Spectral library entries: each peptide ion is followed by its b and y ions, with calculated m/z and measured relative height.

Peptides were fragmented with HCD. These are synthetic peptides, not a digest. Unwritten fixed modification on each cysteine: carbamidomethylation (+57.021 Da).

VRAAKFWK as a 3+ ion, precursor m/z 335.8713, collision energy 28
147.113 47 y1
164.111 4 b3²⁺
240.634 16 y3²⁺
256.177 28 b2
263.677 7 b5²⁺
304.681 2 y4²⁺
327.214 42 b3
333.192 69 y2
337.211 27 b6²⁺
398.251 100 b4
430.250 15 b7²⁺
453.769 10 y7²⁺
480.261 71 y3
526.346 73 b5
608.355 8 y4
673.414 21 b6

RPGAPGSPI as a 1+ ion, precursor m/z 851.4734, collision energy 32
229.155 34 y2
254.161 100 b2
311.183 12 b3
382.220 35 b4
470.261 52 y5
536.294 24 b6
541.298 9 y6
623.326 40 b7
695.372 48 y8
720.379 37 b8

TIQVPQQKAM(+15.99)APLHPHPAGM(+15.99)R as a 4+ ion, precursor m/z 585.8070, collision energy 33
175.119 6 y1
215.139 33 b2
274.136 1 y5²⁺
342.666 4 y6²⁺
343.198 36 b3
391.192 20 y7²⁺
442.266 6 b4
459.722 4 y8²⁺
515.931 1 y14³⁺
516.264 2 y9²⁺
547.266 34 y5
558.617 4 y15³⁺
564.790 6 y10²⁺
600.309 1 y11²⁺
601.303 8 y16³⁺
633.654 100 y17³⁺
666.677 11 y18³⁺
673.826 6 y12²⁺
684.325 8 y6
709.345 16 y13²⁺
709.363 16 y19³⁺
773.393 11 y14²⁺
781.377 35 y7
837.422 9 y15²⁺
901.451 1 y16²⁺
949.977 15 y17²⁺
981.523 6 b18²⁺
1128.573 2 y10

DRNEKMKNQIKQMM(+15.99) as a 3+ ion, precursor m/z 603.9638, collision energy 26
166.053 47 y1
297.094 37 y2
425.152 9 y3
451.729 100 b7²⁺
508.751 32 b8²⁺
518.768 12 y8²⁺
553.247 24 y4
572.780 37 b9²⁺
584.288 18 y9²⁺
629.322 73 b10²⁺
643.316 25 b5
666.331 29 y5
693.370 48 b11²⁺
757.399 58 b12²⁺
774.356 25 b6
794.390 15 y6
822.919 53 b13²⁺
908.433 29 y7

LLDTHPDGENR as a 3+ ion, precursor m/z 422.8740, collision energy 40
175.119 37 y1
227.175 2 b2
289.162 22 y2
344.156 5 y6²⁺
412.686 8 y7²⁺
475.226 53 y4
520.723 4 y9²⁺
590.253 13 y5
687.306 100 y6
824.365 4 y7